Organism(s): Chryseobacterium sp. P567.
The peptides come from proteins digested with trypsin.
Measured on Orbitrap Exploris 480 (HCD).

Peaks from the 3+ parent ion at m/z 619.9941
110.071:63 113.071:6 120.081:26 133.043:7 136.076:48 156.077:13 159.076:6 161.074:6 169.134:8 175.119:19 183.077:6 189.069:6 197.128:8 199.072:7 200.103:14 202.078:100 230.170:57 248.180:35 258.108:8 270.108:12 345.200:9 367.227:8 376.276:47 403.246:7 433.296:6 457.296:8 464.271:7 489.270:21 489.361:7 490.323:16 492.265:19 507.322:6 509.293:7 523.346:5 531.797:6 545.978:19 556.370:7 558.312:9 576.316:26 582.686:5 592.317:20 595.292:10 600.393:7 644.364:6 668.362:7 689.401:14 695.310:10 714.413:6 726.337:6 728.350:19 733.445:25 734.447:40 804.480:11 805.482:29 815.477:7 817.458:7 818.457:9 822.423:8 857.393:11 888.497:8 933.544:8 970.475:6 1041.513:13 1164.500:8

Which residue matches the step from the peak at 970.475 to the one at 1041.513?
That is a gap of 71.038, so it matches alanine (A) (residue mass 71.037).

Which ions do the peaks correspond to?
| m/z | ion |
|---|---|
| 110.071 | H immonium |
| 175.119 | y1 |
| 230.170 | tag ion |
| 558.312 | b4-H2O |
| 576.316 | b4 |
| 689.401 | b5 |
| 728.350 | y6 |
| 817.458 | b6 |
| 857.393 | y7 |
| 888.497 | b7 |
| 970.475 | y8 |
| 1041.513 | y9 |

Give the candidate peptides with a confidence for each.
[TMT6plex]-TASSIQALEGMEHVR
Confidence: 99%